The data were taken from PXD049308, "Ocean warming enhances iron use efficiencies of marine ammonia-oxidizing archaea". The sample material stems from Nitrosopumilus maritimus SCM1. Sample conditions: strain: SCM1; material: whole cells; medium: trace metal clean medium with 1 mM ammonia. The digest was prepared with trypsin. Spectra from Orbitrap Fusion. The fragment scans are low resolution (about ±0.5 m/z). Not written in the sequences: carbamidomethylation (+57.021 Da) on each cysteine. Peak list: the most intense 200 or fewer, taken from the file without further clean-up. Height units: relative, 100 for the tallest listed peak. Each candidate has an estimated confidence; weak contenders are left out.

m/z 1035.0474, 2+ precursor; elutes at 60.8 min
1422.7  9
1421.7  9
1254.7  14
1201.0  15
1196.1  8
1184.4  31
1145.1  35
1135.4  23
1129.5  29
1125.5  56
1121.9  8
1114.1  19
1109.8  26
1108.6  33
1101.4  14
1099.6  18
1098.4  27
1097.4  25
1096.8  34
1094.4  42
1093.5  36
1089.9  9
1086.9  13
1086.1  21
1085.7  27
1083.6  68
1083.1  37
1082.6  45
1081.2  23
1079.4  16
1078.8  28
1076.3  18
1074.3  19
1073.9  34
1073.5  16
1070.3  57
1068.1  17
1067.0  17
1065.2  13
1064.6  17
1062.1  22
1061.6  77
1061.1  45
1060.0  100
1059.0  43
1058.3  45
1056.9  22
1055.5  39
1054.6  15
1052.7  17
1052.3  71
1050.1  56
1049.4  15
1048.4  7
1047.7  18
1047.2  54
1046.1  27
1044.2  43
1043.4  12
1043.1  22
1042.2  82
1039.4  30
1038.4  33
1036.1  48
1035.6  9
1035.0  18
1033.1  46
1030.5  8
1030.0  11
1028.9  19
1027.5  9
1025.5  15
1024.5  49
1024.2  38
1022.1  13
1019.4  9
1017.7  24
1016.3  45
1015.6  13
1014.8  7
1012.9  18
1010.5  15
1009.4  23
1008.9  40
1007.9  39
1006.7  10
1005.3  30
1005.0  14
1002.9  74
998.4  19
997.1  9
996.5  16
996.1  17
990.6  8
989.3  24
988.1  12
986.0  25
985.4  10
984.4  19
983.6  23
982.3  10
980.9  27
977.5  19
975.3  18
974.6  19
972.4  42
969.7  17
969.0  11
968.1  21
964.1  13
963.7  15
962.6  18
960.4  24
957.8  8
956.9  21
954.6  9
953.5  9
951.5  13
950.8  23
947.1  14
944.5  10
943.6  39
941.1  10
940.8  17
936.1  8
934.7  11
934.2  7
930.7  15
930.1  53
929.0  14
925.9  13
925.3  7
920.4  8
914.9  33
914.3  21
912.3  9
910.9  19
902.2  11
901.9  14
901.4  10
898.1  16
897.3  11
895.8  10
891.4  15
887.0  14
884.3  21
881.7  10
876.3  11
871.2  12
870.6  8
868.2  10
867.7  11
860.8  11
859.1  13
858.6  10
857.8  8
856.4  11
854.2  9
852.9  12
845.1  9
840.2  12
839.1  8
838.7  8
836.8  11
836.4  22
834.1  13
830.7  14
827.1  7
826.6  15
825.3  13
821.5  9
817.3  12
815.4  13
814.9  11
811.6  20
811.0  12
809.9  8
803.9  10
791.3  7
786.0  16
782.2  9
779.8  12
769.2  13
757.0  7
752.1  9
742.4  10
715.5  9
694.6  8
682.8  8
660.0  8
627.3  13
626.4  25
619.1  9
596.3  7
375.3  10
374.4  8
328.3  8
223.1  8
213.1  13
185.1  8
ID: ESLPEFINTVLSLPPGAER, tentative
Ions assigned: y3 at 375.3 | y6 at 626.4 | y6 M+1 at 627.3 | y8 at 826.6 | y16²⁺ at 870.6 | y10 at 1038.4